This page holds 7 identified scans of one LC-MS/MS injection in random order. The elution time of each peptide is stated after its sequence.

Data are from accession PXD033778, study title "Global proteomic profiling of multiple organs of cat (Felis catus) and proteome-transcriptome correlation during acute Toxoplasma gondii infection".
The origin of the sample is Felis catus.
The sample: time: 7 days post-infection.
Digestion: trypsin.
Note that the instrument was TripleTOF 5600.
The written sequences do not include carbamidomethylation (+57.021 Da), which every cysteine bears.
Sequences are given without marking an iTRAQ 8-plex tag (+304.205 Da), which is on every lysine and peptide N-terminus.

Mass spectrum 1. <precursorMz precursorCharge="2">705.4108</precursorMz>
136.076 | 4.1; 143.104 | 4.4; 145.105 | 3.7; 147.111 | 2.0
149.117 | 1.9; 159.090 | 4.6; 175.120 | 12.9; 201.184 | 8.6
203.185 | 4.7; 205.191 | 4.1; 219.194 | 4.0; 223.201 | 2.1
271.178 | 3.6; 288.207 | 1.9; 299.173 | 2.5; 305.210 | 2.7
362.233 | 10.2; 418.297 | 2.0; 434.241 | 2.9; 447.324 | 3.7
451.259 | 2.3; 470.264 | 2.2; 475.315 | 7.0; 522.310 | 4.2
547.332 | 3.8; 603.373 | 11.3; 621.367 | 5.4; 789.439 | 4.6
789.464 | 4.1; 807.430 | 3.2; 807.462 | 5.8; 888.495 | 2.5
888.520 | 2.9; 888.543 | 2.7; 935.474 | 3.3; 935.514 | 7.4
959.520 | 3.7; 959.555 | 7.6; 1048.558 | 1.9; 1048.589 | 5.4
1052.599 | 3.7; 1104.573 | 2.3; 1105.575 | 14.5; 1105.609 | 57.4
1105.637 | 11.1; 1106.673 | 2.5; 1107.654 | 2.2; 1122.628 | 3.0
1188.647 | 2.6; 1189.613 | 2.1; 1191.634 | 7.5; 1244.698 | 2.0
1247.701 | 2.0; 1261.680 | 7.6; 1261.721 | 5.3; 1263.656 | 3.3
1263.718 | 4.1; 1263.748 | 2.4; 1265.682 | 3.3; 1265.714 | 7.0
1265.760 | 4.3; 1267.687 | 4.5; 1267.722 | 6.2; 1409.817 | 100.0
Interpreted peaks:
m/z 175.120: y(1) +R
m/z 288.207: y(2) +I
m/z 451.259: y(3) +Y
m/z 522.310: y(4) +A
m/z 621.367: y(5) +V
m/z 807.462: y(6) +W
m/z 935.514: y(7) +Q
m/z 1048.589: y(8) +L
m/z 362.233: b(1) +G
m/z 475.315: b(2) +L
m/z 603.373: b(3) +Q
m/z 789.464: b(4) +W
m/z 888.520: b(5) +V
m/z 959.555: b(6) +A
m/z 1122.628: b(7) +Y
m/z 271.178: y(2)-NH3
m/z 434.241: y(3)-NH3
m/z 1105.609: b(7)-NH3
m/z 447.324: a(2)
m/z 1409.817: p
m/z 136.076: imm Y
m/z 159.090: imm W
m/z 305.210: intact tag
Sequence: GLQWVAYIR
Probability correct: 99%
RT: 43.2 min

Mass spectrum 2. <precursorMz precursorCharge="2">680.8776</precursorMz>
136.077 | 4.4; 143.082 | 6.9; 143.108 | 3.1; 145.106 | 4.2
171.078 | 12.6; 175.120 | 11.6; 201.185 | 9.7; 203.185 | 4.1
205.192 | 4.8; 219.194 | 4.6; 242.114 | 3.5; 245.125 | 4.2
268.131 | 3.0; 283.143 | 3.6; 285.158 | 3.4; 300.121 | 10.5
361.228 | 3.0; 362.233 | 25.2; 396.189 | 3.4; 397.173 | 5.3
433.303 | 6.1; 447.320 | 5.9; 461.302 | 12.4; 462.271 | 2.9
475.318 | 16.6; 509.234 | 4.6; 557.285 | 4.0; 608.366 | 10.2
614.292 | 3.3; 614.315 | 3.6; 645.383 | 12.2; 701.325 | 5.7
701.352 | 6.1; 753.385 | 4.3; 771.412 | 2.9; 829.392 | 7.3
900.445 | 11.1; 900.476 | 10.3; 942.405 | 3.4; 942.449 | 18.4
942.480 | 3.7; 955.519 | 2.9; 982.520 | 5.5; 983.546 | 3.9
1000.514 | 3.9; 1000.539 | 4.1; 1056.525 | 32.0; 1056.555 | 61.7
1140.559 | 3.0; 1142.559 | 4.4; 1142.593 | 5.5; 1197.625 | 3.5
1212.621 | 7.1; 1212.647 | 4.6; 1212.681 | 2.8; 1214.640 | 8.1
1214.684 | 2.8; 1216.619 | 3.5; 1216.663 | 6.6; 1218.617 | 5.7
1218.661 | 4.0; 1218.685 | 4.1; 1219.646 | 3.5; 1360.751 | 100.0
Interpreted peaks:
m/z 175.120: y(1) +R
m/z 462.271: y(4) +TVS
m/z 753.385: y(6) +YQ
m/z 900.445: y(7) +F
m/z 362.233: b(1) +G
m/z 461.302: b(2) +V
m/z 608.366: b(3) +F
m/z 1000.539: b(6) +YQT
m/z 245.125: y(2)-NH3
m/z 982.520: b(6)-H2O
m/z 433.303: a(2)
m/z 1360.751: p
m/z 136.077: imm Y
Sequence: GVFYQTVSR
Probability correct: 99%
RT: 26.6 min

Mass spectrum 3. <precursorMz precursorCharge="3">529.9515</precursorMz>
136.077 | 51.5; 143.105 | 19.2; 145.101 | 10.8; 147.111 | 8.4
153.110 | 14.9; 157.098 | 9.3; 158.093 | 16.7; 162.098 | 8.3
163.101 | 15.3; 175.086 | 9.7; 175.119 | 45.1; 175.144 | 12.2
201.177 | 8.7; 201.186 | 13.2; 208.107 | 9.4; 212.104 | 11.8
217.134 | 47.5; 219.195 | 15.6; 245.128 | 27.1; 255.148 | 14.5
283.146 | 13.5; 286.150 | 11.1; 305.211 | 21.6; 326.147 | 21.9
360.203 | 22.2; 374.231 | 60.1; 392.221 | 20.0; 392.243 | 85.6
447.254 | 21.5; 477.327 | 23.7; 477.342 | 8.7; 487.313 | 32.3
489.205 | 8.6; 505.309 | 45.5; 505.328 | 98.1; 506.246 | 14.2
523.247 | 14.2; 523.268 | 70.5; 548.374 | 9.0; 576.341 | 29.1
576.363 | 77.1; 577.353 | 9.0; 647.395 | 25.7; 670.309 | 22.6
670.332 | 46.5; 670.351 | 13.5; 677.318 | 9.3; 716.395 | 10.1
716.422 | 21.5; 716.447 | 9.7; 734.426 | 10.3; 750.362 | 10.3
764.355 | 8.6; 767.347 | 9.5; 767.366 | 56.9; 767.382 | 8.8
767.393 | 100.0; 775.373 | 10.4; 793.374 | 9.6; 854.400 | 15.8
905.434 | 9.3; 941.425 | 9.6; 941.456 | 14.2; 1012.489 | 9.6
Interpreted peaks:
m/z 175.119: y(1) +R
m/z 360.203: y(3) +GQ
m/z 523.268: y(4) +Y
m/z 670.332: y(5) +F
m/z 767.382: y(6) +P
m/z 854.400: y(7) +S
m/z 941.456: y(8) +S
m/z 1012.489: y(9) +A
m/z 392.243: b(1) +S
m/z 505.328: b(2) +L
m/z 576.363: b(3) +A
m/z 647.395: b(4) +A
m/z 734.426: b(5) +S
m/z 158.093: y(1)-NH3
m/z 286.150: y(2)-NH3
m/z 750.362: y(6)-NH3
m/z 487.313: b(2)-H2O
m/z 716.422: b(5)-H2O
m/z 477.327: a(2)
m/z 548.374: a(3)
m/z 217.134: internal PF-CO
m/z 245.128: internal PF
m/z 136.077: imm Y
m/z 305.211: intact tag
Sequence: SLAASSPFYGQR
Probability correct: 99%
RT: 27.1 min

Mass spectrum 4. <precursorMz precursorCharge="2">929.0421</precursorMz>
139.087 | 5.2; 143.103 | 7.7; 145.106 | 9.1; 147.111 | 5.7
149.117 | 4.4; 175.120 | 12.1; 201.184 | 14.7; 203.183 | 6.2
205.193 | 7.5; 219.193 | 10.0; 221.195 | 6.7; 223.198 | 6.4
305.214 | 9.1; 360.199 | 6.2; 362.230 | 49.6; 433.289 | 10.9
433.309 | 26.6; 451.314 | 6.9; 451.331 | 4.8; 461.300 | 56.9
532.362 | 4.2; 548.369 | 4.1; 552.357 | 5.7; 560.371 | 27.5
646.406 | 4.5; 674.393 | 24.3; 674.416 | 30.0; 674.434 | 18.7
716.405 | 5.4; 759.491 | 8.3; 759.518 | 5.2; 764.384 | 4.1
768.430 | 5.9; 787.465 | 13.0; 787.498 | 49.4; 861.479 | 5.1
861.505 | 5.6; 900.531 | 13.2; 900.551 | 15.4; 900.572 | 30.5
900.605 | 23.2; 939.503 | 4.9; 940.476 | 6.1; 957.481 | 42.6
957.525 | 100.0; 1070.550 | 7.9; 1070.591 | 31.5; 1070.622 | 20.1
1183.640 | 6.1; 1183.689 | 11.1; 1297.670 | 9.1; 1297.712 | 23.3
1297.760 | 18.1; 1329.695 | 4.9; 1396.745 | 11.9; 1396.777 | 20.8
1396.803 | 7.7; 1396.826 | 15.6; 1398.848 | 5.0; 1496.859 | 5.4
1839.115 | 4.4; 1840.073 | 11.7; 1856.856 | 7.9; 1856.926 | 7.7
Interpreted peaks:
m/z 175.120: y(1) +R
m/z 360.199: y(3) +GQ
m/z 716.405: y(7)
m/z 957.525: y(10) +PGS
m/z 1070.591: y(11) +L
m/z 1183.689: y(12) +I
m/z 1297.712: y(13) +N
m/z 1396.803: y(14) +V
m/z 362.230: b(1) +G
m/z 461.300: b(2) +V
m/z 560.371: b(3) +V
m/z 674.416: b(4) +N
m/z 787.498: b(5) +I
m/z 900.572: b(6) +L
m/z 1398.848: b(12)
m/z 939.503: y(10)-H2O
m/z 940.476: y(10)-NH3
m/z 433.309: a(2)
m/z 305.214: intact tag
Sequence: GVVNILPGSGSLVGQR
Probability correct: 99%
RT: 36.5 min

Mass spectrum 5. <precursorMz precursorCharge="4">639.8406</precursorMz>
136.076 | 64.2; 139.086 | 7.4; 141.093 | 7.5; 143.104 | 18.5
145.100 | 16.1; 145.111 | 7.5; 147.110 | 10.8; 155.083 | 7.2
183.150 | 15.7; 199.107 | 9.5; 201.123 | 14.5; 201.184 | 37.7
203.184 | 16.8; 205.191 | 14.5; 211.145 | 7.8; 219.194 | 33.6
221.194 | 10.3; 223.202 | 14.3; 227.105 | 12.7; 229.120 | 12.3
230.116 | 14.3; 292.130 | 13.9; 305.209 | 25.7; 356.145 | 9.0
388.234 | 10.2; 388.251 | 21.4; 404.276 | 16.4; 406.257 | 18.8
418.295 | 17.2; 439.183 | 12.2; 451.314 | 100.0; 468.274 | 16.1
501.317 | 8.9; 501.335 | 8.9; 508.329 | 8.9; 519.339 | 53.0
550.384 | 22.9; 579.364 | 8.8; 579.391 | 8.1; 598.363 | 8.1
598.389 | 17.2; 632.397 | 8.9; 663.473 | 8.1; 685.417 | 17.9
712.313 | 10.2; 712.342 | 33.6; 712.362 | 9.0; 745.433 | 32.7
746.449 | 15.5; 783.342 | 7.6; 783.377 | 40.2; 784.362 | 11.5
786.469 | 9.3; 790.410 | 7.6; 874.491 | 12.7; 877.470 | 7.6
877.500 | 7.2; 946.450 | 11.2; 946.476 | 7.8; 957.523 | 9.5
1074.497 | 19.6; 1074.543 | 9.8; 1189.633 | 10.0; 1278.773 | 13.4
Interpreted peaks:
m/z 451.314: y(1) +K
m/z 550.384: y(2) +V
m/z 663.473: y(3) +L
m/z 468.274: b(1) +Y
m/z 712.342: b(3) +ED
m/z 783.377: b(4) +A
m/z 946.450: b(5) +Y
m/z 1074.497: b(6) +Q
m/z 136.076: imm Y
m/z 305.209: intact tag
Sequence: YEDAYQYQNIFGPLVK
Probability correct: 99%
RT: 46.9 min

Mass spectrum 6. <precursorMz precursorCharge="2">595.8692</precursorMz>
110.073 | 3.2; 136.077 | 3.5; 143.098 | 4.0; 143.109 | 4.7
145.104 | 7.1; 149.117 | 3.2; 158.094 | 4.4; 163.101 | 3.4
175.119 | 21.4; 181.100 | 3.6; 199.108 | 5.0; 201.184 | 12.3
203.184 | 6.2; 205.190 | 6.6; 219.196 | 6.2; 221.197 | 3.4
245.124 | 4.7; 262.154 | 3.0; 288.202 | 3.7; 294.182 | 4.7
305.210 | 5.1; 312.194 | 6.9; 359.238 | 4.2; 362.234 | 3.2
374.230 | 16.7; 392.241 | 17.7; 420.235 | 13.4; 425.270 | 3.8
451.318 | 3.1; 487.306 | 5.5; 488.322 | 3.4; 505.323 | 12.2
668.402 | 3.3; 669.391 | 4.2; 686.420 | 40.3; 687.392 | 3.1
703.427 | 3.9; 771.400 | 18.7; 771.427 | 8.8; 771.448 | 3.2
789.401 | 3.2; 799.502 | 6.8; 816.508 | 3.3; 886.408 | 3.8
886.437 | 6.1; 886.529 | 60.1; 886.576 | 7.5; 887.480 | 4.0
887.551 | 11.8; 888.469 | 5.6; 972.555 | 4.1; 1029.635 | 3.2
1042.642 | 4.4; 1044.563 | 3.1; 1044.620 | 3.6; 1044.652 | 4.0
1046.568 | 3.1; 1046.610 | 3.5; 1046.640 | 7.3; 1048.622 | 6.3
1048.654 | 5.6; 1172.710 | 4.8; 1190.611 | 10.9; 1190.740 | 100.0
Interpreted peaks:
m/z 175.119: y(1) +R
m/z 262.154: y(2) +S
m/z 488.322: y(4) +LI
m/z 686.420: y(6) +PT
m/z 799.502: y(7) +I
m/z 392.241: b(1) +S
m/z 505.323: b(2) +I
m/z 703.427: b(4) +PT
m/z 816.508: b(5) +L
m/z 158.094: y(1)-NH3
m/z 245.124: y(2)-NH3
m/z 668.402: y(6)-H2O
m/z 669.391: y(6)-NH3
m/z 1190.740: p
m/z 305.210: intact tag
Sequence: SIPTLISR
Probability correct: 99%
RT: 29.3 min

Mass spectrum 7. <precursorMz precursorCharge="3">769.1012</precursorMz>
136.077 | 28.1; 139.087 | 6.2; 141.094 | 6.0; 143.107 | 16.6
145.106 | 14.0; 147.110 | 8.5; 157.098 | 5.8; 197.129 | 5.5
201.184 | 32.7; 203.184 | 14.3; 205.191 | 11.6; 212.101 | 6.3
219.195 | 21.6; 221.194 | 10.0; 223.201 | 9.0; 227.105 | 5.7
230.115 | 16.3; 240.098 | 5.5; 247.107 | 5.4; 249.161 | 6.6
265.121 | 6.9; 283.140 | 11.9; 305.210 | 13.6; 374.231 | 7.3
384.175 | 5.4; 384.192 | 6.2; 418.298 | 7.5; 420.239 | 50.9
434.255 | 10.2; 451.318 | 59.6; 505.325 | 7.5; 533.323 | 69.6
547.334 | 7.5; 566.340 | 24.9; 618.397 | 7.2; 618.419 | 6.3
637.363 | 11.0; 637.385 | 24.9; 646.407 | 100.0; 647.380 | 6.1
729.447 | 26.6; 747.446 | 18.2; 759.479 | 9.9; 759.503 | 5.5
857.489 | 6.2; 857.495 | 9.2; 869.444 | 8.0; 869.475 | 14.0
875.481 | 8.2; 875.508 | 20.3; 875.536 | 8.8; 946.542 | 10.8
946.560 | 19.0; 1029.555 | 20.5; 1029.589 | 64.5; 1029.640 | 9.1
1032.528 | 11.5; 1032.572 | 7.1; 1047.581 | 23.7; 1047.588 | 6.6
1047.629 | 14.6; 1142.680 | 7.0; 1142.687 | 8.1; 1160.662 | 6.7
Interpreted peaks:
m/z 451.318: y(1) +K
m/z 566.340: y(2) +D
m/z 637.385: y(3) +A
m/z 869.475: y(5) +TM
m/z 1032.528: y(6) +Y
m/z 420.239: b(1) +D
m/z 533.323: b(2) +L
m/z 646.407: b(3) +I
m/z 747.446: b(4) +T
m/z 875.508: b(5) +Q
m/z 946.542: b(6) +A
m/z 1047.588: b(7) +T
m/z 1160.662: b(8) +L
m/z 729.447: b(4)-H2O
m/z 857.495: b(5)-H2O
m/z 1029.589: b(7)-H2O
m/z 1142.680: b(8)-H2O
m/z 505.325: a(2)
m/z 618.419: a(3)
m/z 136.077: imm Y
m/z 305.210: intact tag
Sequence: DLITQATLLYTMADK
Probability correct: 99%
RT: 49.6 min